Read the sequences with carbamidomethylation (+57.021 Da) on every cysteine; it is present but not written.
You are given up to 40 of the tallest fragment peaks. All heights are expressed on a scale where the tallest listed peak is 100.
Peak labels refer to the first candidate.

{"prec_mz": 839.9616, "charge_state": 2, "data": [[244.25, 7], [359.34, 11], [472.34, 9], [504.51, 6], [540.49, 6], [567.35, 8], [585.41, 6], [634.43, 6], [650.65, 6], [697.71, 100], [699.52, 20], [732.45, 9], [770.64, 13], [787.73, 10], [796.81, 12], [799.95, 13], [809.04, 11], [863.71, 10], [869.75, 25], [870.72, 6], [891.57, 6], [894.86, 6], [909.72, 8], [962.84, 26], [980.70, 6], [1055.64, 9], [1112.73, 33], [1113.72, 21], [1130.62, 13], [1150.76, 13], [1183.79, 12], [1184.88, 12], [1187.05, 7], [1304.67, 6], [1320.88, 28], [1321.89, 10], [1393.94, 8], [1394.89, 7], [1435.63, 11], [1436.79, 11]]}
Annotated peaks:
  244.25 y2 +PK
  359.34 y3 +D
  472.34 y4 +I
  585.41 y5 +I
  699.52 y6 +N
  770.64 y7 +A
  869.75 y8 +V
  1055.64 y9 +W
  1112.73 y10 +G
  1183.79 y11 +A
  1393.94 y13 +PL
  697.71 y13++
  567.35 b6
  909.72 b9 +GWV
  980.70 b10 +A
  1320.88 b13 +NII
  891.57 b9-H2O
  870.72 y8 isotope
  1113.72 y10 isotope
  1321.89 b13 isotope
  1394.89 y13 isotope
Top candidate: DGLPLAGWVANIIDPK (confidence 99%)
Modifications: none | Matched intensity: 65% | Precursor neutral mass: 1677.909 Da

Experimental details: The digest was prepared with trypsin. Acquisition was done on LTQ Orbitrap Velos. MS2 resolution: low (0.5 m/z tolerance).